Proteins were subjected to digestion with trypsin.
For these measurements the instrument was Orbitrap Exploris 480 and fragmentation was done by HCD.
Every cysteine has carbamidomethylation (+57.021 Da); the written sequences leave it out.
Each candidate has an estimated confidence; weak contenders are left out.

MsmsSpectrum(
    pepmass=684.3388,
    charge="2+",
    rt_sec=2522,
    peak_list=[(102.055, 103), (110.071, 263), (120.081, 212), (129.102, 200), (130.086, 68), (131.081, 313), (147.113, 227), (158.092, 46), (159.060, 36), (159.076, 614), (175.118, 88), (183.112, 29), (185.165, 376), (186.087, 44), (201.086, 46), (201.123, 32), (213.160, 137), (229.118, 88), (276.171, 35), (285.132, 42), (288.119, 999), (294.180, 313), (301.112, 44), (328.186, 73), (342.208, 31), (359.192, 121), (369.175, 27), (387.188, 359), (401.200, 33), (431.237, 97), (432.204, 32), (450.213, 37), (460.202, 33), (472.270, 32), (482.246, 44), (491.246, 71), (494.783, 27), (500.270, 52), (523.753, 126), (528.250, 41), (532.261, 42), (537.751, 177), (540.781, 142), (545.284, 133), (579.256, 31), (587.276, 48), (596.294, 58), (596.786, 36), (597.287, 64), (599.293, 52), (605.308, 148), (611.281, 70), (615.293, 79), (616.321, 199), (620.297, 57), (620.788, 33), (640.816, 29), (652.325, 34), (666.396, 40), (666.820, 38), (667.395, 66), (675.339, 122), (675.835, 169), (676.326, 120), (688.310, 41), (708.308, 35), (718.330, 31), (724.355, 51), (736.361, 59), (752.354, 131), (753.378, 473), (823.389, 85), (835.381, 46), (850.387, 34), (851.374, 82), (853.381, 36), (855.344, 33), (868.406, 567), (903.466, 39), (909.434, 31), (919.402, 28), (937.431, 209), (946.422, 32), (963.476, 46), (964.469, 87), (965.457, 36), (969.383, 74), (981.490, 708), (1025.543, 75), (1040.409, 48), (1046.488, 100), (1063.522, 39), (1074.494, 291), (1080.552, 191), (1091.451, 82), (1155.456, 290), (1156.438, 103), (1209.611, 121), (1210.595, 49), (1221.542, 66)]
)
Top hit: SAEVLDHANHFK
Assignment confidence: 0.99
Precursor mass error: +0.1 ppm
Share of listed intensity explained: 81%
Cleavages seen: 11 of 11
Neutral mass: 1366.663 Da
Peak identities:
102.055 → immonium E
110.071 → immonium H
120.081 → immonium F
129.102 → y1-H2O
130.086 → y1-NH3
131.081 → a2
147.113 → y1
158.092 → internal AN-CO
159.076 → b2
185.165 → internal VL-CO
186.087 → internal AN
201.086 → internal AE
201.123 → internal EV-CO
213.160 → internal VL
229.118 → internal EV
276.171 → y2-H2O
285.132 → internal HF
288.119 → b3
294.180 → y2
328.186 → internal VLD
359.192 → a4
369.175 → b4-H2O
387.188 → b4
431.237 → y3
460.202 → internal HANH
482.246 → y8-H2O++
491.246 → y8++
500.270 → b5
528.250 → y4-NH3
532.261 → y9-NH3++
537.751 → b10++
540.781 → y9++
545.284 → y4
596.294 → y10-H2O++
596.786 → y10-NH3++
597.287 → b6-H2O
599.293 → y5-NH3
605.308 → y10++
611.281 → b11++
615.293 → b6
616.321 → y5
640.816 → y11++
675.339 → p-H2O++
675.835 → p-NH3++
736.361 → y6-NH3
752.354 → b7
753.378 → y6
823.389 → b8
850.387 → y7-H2O
851.374 → y7-NH3
868.406 → y7
937.431 → b9
963.476 → y8-H2O
964.469 → y8-NH3
981.490 → y8
1063.522 → y9-NH3
1074.494 → b10
1080.552 → y9
1209.611 → y10
1221.542 → b11